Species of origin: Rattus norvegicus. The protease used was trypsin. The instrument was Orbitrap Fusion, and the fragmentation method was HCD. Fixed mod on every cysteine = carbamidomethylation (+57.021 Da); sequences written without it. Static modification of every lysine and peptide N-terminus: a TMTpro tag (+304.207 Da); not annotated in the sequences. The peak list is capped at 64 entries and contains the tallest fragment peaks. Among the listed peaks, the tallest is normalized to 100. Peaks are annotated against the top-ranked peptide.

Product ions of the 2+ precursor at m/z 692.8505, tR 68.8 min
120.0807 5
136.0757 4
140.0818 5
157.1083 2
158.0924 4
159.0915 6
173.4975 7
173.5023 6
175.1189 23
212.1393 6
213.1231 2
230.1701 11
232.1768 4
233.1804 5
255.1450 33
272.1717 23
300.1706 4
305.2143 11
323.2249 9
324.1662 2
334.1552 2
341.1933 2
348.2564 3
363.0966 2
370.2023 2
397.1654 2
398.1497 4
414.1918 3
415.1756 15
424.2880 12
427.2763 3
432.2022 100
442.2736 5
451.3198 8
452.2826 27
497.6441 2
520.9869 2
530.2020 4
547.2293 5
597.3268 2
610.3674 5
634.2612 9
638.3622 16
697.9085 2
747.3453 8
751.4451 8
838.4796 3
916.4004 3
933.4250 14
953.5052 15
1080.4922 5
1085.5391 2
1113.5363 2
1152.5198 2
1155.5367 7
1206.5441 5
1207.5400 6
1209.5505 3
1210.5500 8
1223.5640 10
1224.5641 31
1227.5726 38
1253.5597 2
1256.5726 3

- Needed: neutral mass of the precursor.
  Take the m/z, subtract 1.00728, multiply what remains by 2, and you get 1383.686 Da.

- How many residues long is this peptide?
  8 residues long.

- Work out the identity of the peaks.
  175.1189 -> y(1); 272.1717 -> y(2); 432.2022 -> y(3); 547.2293 -> y(4); 634.2612 -> y(5); 747.3453 -> y(6); 933.4250 -> y(7); 452.2826 -> b(1); 638.3622 -> b(2); 751.4451 -> b(3); 838.4796 -> b(4); 953.5052 -> b(5); 1113.5363 -> b(6); 157.1083 -> y(1)-H2O; 158.0924 -> y(1)-NH3; 255.1450 -> y(2)-NH3; 414.1918 -> y(3)-H2O; 415.1756 -> y(3)-NH3; 530.2020 -> y(4)-NH3; 916.4004 -> y(7)-NH3; 424.2880 -> a(1); 610.3674 -> a(2); 1085.5391 -> a(6); 300.1706 -> int WL; 363.0966 -> int SDC; 120.0807 -> immonium F; 159.0915 -> immonium W; 305.2143 -> tag ion

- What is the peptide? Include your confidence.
  FWLSDCPR
Certainty: 99%

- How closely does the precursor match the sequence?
  Against the calculated m/z of 692.8538, the error is -4.7 ppm.

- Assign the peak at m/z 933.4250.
  What appears at m/z 933.4250 is y(7), namely the last 7 residues (WLSDCPR), charge 1+.

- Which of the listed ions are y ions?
  y1, y2, y3, y4, y5, y6 and y7.

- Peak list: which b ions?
  b1, b2, b3, b4, b5 and b6.